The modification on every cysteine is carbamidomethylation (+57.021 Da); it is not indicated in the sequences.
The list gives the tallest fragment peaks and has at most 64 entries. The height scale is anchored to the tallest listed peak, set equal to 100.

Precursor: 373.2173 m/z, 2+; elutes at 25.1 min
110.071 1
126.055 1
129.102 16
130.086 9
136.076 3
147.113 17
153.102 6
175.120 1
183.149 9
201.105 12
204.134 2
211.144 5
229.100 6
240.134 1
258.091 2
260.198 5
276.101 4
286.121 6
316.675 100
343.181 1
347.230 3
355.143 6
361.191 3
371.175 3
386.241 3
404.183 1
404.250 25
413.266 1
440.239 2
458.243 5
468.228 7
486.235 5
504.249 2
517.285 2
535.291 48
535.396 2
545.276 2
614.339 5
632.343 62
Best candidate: LPMGSIK
Match confidence: very high, 99%
Chemical formula: C33H60N8O9S; Monoisotopic mass: 744.4204 Da
Matched peaks: y1 = 147.113 | y2 = 260.198 | y3 = 347.230 | y4 = 404.250 | y5 = 535.291 | y6 = 632.343 | y6 2+ = 316.675 | b2 = 211.144 | b5 = 486.235 | y1-H2O = 129.102 | y1-NH3 = 130.086 | y4-H2O = 386.241 | y5-H2O = 517.285 | y6-H2O = 614.339 | b5-H2O = 468.228 | a2 = 183.149 | a5 = 458.243 | internal-PM-CO = 201.105 | internal-PM = 229.100 | internal-MGS-H2O = 258.091 | internal-MGS = 276.101 | internal-PMG = 286.121

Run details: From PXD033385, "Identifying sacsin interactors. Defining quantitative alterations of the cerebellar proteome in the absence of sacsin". Species in the dataset: Homo sapiens and Mus musculus. Recorded for this sample: strain: C57BL/6; material: cerebellum; genotype: Sacs knockout; extract: whole tissue lysate (8 M urea); method: Orbitrap Exploris 480. Proteins were cut into peptides with trypsin. Spectra were acquired by HCD fragmentation.